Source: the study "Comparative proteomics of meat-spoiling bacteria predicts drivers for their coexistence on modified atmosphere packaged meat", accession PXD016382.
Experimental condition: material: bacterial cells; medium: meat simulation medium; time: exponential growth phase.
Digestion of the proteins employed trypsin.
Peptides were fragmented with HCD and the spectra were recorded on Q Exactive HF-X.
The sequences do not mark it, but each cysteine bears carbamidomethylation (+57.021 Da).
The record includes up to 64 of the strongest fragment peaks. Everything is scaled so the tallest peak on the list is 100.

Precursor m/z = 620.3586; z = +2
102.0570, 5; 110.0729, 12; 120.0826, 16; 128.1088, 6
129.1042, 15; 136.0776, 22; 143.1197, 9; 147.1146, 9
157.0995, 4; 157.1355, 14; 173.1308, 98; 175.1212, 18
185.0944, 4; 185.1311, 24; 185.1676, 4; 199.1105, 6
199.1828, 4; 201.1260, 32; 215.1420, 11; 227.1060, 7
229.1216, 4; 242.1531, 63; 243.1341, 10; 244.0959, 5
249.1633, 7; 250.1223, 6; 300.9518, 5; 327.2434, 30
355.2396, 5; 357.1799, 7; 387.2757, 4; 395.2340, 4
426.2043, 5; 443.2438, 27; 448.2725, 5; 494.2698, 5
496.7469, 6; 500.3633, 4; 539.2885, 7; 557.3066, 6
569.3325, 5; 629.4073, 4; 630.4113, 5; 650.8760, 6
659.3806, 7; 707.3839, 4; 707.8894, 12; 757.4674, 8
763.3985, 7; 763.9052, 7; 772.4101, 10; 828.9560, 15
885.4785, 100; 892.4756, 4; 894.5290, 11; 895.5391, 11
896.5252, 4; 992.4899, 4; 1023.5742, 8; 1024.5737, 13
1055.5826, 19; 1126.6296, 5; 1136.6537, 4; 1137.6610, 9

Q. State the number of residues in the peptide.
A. It has 11 residues.

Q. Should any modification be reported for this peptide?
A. No, none to report.

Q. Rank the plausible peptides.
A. LAGLPEELLER (0.99)

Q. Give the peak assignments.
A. y1 (175.12), y5 (659.38), y7 (885.48), y7++ (443.24), y9 (1055.58), y10 (1126.63), b2 (185.13), b3 (242.15), b4 (355.24), a2 (157.14), a4 (327.24), immonium E (102.06)
Further peaks fit a co-eluting peptide: SILENYLEHQEIVIR, charge 3, m/z 619.34; its peaks: b2 (201.13), y3 (387.28), y4 (500.36), y5 (629.41), y6 (757.47), y7 (894.53), y8 (1023.57), y9 (1136.65)